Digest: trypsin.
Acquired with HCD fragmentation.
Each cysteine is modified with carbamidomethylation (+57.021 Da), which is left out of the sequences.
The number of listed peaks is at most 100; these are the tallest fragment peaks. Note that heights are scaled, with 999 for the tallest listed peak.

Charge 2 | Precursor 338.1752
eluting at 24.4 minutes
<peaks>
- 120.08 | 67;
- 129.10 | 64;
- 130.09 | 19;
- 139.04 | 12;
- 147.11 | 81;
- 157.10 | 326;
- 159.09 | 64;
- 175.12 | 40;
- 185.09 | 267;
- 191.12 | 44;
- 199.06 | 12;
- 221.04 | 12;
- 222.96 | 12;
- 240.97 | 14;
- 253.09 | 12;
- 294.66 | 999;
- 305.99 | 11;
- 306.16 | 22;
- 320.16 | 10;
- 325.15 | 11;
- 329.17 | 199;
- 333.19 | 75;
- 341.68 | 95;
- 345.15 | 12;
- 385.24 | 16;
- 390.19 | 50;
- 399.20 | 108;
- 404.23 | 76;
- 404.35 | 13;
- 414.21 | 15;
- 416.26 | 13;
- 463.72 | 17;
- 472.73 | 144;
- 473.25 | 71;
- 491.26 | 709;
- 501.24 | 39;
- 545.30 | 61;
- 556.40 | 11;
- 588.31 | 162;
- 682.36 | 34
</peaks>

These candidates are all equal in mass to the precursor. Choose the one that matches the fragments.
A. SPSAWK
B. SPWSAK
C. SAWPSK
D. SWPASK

A - SPSAWK. Matches among the b and y ions: 7 for A, 5 for B, 4 for C and 3 for D.

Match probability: 99%
Peak annotations: 294.66 (y(5)^2) | 491.26 (y(4)) | 157.10 (a(2)) | 185.09 (b(2)) | 329.17 (parent-H2O^2) | 588.31 (y(5)) | 147.11 (y(1)) | 404.23 (y(3)) | 333.19 (y(2)) | 473.25 (y(4)-H2O) | 129.10 (y(1)-H2O) | 159.09 (imm W) | 130.09 (y(1)-NH3) | 345.15 (internal SAW) | 325.15 (b(4)-H2O)